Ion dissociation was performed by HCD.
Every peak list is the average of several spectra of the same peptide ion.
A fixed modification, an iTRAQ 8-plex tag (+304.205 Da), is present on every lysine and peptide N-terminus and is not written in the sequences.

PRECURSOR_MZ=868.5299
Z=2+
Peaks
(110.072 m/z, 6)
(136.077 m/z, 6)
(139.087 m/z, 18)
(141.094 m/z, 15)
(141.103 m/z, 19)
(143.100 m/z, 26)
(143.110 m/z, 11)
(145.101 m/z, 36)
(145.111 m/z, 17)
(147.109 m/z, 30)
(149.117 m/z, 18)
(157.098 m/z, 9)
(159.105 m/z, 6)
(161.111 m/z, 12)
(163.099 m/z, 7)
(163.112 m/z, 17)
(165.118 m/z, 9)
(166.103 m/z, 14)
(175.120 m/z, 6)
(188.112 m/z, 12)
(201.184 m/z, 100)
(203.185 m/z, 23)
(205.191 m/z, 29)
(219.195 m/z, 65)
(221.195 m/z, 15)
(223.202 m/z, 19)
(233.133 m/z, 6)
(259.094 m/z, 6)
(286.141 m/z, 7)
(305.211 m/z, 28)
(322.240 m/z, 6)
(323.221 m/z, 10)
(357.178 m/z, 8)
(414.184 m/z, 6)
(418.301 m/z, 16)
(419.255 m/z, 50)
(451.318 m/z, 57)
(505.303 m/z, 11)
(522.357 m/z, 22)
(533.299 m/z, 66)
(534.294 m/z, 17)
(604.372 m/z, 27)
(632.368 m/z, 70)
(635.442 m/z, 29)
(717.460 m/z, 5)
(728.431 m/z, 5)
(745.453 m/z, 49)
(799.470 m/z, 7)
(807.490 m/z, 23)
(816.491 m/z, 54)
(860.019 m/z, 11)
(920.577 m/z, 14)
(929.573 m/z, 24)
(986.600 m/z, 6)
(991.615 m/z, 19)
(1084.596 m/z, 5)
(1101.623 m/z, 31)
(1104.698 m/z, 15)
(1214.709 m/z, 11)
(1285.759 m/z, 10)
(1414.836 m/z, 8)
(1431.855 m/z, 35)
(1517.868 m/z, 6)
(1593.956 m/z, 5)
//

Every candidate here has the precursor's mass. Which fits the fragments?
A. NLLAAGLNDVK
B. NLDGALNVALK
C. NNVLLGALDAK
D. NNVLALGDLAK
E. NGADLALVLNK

NNVLALGDLAK, choice D. The matched b and y ions number 3 for A, 5 for B, 11 for C, 16 for D and 3 for E.

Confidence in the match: 99%
What each peak is: [(286.141, "int LGD"), (305.211, "intact tag"), (357.178, "int ALGD"), (419.255, "b1"), (451.318, "y1"), (505.303, "a2"), (522.357, "y2"), (533.299, "b2"), (534.294, "b2 M+1"), (604.372, "a3"), (632.368, "b3"), (635.442, "y3"), (717.460, "a4"), (728.431, "b4-NH3"), (745.453, "b4"), (799.470, "b5-NH3"), (807.490, "y5"), (816.491, "b5"), (860.019, "precursor-NH3++"), (920.577, "y6"), (929.573, "b6"), (986.600, "b7"), (991.615, "y7"), (1084.596, "b8-NH3"), (1101.623, "b8"), (1104.698, "y8"), (1214.709, "b9")]